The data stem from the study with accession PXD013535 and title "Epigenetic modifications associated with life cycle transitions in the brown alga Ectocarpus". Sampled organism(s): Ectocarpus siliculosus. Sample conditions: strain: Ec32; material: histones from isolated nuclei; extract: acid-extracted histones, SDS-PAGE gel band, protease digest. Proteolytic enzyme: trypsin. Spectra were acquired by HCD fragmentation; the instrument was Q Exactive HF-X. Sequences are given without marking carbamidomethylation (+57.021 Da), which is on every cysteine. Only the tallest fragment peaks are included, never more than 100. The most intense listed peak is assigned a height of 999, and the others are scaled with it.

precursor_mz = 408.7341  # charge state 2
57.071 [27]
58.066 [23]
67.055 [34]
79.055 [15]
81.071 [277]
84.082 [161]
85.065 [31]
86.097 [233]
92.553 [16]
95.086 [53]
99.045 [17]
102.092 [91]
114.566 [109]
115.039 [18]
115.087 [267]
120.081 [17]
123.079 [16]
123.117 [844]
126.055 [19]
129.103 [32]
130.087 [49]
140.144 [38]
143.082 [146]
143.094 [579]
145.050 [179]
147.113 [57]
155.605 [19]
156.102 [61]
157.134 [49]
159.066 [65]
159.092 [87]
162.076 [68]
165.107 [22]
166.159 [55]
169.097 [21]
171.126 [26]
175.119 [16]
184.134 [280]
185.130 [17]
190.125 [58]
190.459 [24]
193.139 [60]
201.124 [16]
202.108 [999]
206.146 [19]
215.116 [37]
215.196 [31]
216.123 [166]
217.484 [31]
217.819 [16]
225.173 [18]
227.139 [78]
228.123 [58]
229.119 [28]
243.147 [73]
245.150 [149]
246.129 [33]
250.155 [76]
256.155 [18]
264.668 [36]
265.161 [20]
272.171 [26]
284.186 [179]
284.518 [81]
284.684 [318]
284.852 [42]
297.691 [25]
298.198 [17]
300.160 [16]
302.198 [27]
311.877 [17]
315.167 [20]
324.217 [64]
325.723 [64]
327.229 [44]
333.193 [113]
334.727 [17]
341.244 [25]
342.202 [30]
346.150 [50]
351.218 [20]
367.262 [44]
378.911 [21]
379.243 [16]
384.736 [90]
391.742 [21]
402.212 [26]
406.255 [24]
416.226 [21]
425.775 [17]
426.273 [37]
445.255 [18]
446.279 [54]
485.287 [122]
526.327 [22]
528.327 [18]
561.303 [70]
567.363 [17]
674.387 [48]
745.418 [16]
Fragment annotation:
- y(1) +K, 147.113
- y(2) +W, 333.193
- y(3) +L, 446.279
- y(4) +D, 561.303
- y(5) +L, 674.387
- y(6) +A, 745.418
- b(2) +AA, 143.082
- y(1)-H2O, 129.103
- y(1)-NH3, 130.087
- a(2), 115.087
- imm K-NH3, 84.082
- imm L/I, 86.097
- imm W, 159.092
Proposed peptide: AALDLWK
Confidence in the match: probable, 90%
Alternative assignments: none
PTMs: none | Molecular formula: C39H61N9O10 | Theoretical neutral mass: 815.4541 Da | Precursor mass error: -0.6 ppm | Share of listed intensity explained: 17% | Cleavages seen: 6 of 6 | Taxon: Ectocarpus siliculosus | Neutral mass: 815.454 Da | Order taken from the database: none